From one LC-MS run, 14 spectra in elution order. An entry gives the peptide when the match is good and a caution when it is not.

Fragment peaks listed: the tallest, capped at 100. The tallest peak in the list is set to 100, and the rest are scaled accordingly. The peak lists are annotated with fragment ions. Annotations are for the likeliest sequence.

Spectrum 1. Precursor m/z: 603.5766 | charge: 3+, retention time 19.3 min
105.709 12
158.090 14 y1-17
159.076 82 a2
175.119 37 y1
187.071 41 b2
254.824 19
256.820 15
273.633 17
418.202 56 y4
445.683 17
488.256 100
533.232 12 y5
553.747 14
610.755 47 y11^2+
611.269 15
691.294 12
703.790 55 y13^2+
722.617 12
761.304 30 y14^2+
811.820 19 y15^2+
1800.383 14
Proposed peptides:
* DATDADDRGEETDGADR (0.90)

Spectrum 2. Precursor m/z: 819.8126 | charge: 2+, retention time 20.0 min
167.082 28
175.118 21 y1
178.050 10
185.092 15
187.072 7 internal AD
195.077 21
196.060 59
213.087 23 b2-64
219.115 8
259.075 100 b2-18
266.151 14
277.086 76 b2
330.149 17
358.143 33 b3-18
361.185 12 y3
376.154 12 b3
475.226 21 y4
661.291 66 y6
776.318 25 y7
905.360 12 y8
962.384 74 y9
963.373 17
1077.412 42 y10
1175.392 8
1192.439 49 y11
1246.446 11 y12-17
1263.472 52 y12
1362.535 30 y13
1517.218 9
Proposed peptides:
* EM(ox)VADDGEDGENGER (0.99)

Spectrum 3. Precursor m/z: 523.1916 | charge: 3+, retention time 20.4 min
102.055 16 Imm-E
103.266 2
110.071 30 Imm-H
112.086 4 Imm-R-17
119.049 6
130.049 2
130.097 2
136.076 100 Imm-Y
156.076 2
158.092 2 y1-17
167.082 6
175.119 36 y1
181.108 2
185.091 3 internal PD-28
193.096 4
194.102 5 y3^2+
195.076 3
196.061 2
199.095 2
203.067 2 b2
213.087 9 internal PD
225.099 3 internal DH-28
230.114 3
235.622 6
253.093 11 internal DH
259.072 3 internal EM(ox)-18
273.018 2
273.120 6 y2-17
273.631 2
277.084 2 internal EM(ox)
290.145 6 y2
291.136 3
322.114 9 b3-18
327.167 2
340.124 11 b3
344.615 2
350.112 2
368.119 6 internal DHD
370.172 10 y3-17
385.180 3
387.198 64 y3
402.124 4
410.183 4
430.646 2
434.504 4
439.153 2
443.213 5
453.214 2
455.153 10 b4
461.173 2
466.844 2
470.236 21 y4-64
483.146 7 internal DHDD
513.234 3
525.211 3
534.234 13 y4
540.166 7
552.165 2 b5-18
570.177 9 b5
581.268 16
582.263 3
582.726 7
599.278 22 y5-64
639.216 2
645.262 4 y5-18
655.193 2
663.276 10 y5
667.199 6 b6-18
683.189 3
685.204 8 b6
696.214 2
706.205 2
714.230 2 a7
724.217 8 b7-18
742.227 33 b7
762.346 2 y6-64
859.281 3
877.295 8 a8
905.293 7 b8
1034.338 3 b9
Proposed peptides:
* SDHDDDGYEM(ox)PDR (0.99)

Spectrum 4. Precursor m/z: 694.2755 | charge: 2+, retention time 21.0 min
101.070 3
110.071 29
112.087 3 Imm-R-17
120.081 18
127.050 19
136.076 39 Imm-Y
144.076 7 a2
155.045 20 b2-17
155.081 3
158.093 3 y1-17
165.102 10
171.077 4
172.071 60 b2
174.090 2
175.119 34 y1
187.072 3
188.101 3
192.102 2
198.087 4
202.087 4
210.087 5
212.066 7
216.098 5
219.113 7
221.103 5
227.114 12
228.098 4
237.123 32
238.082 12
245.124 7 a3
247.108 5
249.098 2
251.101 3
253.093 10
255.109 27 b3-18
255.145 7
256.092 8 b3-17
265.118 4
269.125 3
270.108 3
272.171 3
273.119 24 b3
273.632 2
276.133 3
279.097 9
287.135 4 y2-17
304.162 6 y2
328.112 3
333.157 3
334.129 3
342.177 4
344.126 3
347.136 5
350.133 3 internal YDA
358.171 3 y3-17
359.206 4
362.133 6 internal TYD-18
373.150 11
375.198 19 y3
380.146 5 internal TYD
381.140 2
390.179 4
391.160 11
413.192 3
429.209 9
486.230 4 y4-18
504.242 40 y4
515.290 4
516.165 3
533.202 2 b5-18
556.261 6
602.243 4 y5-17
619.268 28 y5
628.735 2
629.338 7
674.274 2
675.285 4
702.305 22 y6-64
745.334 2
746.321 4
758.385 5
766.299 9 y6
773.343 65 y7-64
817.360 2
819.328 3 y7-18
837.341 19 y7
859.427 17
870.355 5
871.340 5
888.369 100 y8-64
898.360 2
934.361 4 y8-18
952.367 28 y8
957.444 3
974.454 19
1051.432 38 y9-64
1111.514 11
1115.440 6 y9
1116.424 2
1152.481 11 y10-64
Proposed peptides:
* GNTYDAM(ox)DEAER (0.99)

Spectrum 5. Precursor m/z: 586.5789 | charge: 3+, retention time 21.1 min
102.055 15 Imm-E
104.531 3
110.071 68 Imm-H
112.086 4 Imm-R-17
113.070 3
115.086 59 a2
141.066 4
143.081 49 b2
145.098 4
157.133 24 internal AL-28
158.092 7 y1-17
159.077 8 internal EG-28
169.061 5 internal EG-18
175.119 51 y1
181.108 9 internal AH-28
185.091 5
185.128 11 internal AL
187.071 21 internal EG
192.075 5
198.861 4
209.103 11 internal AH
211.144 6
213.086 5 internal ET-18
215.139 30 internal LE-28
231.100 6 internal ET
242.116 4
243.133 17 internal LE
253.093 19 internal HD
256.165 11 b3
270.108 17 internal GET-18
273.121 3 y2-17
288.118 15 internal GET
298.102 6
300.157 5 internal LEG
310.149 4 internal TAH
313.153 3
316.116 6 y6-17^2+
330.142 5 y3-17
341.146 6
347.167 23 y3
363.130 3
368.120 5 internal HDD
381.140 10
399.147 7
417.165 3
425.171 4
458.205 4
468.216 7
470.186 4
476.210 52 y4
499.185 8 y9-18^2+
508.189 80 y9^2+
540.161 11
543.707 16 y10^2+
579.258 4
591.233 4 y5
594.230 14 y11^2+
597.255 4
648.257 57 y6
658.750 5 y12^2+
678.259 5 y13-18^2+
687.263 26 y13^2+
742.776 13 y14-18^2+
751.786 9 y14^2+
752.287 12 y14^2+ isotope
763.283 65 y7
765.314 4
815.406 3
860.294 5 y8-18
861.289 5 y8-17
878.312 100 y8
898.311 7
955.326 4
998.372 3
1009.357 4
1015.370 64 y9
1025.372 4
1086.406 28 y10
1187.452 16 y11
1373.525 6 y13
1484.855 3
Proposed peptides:
* AALEGETAHDDGDEGDR (0.99)

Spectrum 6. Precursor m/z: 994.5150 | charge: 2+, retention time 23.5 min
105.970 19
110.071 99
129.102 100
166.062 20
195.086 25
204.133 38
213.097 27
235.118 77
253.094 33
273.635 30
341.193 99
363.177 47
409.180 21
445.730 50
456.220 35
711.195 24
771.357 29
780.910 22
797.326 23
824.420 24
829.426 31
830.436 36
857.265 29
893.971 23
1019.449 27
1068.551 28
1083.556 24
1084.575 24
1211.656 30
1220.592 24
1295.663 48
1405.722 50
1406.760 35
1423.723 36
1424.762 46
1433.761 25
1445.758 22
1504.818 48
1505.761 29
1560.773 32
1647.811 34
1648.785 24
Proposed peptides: no reliable match

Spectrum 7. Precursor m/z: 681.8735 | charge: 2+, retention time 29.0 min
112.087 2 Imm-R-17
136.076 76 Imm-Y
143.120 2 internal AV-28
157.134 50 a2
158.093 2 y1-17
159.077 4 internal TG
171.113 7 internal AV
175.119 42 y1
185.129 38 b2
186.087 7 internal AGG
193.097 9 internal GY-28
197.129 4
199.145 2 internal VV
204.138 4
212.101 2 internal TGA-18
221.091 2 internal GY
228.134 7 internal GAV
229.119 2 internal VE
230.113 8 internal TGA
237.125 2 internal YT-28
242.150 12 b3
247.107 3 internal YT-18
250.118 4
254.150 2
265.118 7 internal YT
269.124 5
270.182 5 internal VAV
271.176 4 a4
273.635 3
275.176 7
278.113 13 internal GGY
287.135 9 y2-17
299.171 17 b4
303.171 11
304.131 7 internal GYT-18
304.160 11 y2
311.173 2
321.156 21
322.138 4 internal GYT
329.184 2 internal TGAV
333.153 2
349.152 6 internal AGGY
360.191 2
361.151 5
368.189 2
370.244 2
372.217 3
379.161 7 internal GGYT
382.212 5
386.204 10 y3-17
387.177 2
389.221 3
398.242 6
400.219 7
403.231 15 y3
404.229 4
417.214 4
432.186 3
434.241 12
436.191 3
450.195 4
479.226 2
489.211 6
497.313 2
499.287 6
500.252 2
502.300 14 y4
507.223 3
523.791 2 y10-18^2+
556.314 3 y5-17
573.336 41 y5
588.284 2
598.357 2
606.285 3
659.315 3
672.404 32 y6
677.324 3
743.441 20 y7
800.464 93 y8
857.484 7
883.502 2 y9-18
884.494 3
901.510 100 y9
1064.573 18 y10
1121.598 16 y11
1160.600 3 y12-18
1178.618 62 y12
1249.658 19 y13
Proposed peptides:
* LAGGYTGAVAVVER (0.99)

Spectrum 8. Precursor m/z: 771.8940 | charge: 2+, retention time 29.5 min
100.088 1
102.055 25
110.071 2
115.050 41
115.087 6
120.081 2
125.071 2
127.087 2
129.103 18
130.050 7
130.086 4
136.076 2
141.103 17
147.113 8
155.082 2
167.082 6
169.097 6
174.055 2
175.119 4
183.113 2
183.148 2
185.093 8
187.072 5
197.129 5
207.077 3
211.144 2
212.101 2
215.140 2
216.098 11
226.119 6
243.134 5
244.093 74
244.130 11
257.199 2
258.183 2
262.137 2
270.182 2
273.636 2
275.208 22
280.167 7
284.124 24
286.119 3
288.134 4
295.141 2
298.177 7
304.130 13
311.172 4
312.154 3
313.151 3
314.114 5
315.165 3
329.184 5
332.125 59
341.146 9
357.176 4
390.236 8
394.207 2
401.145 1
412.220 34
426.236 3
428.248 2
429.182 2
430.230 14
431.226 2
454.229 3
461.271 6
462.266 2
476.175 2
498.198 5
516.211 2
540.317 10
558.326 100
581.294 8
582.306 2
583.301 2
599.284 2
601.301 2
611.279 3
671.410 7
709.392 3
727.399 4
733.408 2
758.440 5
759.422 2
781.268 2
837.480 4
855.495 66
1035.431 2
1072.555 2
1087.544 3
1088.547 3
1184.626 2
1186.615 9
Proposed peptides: no confident match

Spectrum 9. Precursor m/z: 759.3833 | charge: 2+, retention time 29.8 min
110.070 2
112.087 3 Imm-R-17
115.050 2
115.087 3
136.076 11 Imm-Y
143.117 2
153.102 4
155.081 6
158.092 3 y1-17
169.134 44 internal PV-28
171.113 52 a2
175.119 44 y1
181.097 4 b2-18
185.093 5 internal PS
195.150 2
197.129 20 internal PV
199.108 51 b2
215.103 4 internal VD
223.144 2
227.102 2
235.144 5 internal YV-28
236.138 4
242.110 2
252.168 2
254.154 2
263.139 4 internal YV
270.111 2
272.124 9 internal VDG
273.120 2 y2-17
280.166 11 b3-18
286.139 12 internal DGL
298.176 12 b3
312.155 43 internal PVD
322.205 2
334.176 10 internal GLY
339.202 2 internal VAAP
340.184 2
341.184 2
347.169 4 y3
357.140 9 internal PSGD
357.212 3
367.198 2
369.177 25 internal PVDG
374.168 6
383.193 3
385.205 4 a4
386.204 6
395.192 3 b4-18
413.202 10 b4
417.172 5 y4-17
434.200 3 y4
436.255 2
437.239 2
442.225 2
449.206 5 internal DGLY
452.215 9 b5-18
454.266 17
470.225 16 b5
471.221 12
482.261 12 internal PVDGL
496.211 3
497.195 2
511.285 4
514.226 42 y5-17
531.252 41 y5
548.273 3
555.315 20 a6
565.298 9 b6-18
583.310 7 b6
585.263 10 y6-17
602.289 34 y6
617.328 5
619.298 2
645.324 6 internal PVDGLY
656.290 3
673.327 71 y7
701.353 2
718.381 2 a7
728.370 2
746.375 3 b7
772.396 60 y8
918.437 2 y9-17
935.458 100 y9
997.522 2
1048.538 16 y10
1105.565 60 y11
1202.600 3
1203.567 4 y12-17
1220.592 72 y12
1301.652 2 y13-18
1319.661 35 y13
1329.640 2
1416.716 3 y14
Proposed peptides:
* TPVDGLYVAAPSGDR (0.99)

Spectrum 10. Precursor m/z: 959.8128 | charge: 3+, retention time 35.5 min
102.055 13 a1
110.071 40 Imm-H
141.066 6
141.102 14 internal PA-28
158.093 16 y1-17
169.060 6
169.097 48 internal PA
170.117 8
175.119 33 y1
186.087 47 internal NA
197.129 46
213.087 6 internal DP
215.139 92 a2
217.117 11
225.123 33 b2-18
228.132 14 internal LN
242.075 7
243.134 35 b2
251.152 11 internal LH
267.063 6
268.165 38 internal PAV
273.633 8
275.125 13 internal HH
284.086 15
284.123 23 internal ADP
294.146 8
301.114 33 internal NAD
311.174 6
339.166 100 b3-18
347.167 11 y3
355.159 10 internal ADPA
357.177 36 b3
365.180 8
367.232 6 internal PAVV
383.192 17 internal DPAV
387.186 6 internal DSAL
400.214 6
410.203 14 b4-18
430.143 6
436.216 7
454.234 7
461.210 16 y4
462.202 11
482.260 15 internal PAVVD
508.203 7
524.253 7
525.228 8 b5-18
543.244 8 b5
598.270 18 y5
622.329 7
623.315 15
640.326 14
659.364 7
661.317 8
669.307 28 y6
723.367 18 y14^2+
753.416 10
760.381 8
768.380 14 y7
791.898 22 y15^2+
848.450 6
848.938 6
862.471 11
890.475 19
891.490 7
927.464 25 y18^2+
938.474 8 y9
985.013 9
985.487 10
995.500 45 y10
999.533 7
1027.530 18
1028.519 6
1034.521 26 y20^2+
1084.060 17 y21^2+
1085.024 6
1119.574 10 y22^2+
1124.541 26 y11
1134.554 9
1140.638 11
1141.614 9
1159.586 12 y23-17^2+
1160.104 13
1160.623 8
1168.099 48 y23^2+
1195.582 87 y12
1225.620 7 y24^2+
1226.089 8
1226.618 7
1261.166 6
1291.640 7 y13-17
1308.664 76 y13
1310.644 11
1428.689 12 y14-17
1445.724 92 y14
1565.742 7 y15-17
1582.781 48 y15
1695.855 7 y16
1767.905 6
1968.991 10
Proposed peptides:
* ELNADPAVVDSALHHLAEGGLVAHNGDR (0.99)

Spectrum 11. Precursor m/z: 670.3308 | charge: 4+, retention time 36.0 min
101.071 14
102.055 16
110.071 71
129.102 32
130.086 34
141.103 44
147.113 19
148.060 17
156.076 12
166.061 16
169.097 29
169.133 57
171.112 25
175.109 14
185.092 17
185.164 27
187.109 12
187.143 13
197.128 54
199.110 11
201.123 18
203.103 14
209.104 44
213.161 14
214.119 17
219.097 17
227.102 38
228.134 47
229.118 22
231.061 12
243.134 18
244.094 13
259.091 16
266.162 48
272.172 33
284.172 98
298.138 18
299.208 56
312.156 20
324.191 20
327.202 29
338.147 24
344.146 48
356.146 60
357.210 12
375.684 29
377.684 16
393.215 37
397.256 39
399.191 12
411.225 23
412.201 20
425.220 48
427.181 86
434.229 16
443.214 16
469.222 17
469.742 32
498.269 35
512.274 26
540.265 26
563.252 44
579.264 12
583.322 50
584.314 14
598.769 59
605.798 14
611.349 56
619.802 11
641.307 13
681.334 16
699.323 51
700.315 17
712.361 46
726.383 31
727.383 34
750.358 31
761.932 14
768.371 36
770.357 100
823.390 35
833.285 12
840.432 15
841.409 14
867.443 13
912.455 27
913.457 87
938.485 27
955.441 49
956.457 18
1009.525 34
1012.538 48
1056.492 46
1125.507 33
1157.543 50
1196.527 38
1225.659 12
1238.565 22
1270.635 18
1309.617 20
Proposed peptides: no peptide assigned

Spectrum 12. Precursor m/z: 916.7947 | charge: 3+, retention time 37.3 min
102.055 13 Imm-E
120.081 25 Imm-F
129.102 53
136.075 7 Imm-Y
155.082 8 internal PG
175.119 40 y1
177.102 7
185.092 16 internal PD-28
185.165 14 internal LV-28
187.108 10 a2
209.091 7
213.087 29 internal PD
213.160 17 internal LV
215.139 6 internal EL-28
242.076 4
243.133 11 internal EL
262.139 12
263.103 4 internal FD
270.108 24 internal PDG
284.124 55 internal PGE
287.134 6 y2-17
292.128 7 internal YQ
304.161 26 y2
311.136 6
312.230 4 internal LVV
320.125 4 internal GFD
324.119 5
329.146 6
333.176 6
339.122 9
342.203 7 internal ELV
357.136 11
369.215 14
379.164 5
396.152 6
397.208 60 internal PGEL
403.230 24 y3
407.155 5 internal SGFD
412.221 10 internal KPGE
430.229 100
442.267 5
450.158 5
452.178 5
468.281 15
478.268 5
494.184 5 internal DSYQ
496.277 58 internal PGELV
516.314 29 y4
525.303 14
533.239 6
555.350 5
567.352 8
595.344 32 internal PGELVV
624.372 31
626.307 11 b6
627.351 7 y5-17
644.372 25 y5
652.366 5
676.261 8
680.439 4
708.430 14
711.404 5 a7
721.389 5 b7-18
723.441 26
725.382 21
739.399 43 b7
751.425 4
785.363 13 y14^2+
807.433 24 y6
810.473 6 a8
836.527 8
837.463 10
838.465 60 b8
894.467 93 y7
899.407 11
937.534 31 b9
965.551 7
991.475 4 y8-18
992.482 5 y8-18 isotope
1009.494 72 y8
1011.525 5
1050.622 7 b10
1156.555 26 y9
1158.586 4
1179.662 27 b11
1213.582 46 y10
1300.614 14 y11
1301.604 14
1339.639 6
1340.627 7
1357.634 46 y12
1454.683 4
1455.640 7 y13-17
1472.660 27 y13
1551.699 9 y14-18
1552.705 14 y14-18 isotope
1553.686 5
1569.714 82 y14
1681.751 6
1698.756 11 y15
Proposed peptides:
* DVKPGELVVLEPDGSGFDSYQLVER (0.99)

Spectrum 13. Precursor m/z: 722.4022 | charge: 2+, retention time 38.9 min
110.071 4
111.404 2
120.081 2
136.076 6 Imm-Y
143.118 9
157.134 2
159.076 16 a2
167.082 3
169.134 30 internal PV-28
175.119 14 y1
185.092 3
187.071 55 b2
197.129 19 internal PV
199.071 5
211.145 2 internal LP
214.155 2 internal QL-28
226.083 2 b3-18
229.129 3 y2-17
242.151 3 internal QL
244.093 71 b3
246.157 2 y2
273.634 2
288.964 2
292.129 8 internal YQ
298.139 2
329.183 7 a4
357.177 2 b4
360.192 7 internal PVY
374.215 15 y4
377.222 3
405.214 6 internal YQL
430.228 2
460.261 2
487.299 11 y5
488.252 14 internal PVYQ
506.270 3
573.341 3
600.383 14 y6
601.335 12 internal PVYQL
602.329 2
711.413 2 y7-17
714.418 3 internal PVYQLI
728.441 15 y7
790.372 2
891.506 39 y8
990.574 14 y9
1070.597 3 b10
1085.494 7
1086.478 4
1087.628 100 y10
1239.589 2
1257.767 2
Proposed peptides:
* DAGLPVYQLIGAAR (0.99)

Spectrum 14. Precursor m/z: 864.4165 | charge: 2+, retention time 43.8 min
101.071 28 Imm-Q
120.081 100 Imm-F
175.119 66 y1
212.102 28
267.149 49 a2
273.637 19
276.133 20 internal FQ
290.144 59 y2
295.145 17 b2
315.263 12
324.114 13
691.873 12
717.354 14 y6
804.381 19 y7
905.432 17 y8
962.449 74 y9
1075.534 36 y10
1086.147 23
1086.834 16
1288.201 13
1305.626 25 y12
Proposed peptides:
* FFQTELGTSAQIDDR (0.99)

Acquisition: organism=Haloferax volcanii. The study maps the protein-protein interaction network of archaeal translation initiation factors and RNA polymerase subunits in Haloferax volcanii. N-terminally His6-tagged baits were overproduced in deletion or wild-type strains, affinity isolated under high salt, and co-isolated proteins identified by LC-MS/MS, with DHFR-overproducing and empty-vector strains as negative controls, in three biological replicates. Nickel-chelating Sepharose affinity eluates dialyzed, trypsin digested, C18 desalted; nanoLC on 50 cm C18 column, Orbitrap Velos Pro, data-dependent CID or HCD MS/MS; Proteome Discoverer SEQUEST search. Conditions of this sample: material: cytoplasmic extract, nickel affinity eluate; extract: His6-tag co-affinity isolation, tryptic digest. The digest was prepared with trypsin. Spectra were recorded on LTQ Orbitrap Velos using HCD fragmentation.